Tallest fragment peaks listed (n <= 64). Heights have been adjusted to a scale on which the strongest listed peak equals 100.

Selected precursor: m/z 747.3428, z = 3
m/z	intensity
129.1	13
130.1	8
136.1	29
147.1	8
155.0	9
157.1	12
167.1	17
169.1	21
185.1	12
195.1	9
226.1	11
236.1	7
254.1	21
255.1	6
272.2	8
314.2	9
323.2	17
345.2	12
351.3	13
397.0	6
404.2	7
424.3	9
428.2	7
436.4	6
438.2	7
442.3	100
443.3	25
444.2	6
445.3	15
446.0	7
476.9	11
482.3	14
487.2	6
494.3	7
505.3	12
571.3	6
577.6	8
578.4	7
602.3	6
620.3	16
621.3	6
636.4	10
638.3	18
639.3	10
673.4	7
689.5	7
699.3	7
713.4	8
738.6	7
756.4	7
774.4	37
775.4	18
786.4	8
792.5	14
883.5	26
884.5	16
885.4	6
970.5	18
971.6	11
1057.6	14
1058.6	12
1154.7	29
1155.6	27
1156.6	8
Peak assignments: y1-H2O at 129.1 | y1 at 147.1 | b2-H3PO4 at 157.1 | b3-H3PO4 at 254.1 | y3 at 345.2 | b4-H3PO4 at 351.3 | y4-H2O at 424.3 | y4 at 442.3 | y4+i at 443.3 | y5 at 571.3 | b6 at 621.3 | b7-H3PO4 at 638.3 | y6 at 699.3 | b9-H3PO4 at 792.5 | y8 at 883.5 | y8+i at 884.5 | y9 at 970.5 | y9+i at 971.6 | y10 at 1057.6 | y11 at 1154.7
Sequence: SS(+79.97)PPATDPGPVPSSPSQEPPTK
Posterior probability: 65%
Runners-up: SSPPAT(+79.97)DPGPVPSSPSQEPPTK (25%); S(+79.97)SPPATDPGPVPSSPSQEPPTK (10%)
The peaks do not settle the modification site.
Protein: UBX domain-containing protein 1 (Ubxn1, Q922Y1); Protein positions: 187-208; Observed mass: 2239.007 Da

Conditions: Organism: Mus musculus. Acquisition instrument: Orbitrap Fusion Lumos. Fragments were measured at unit resolution, so match them within 0.5 m/z.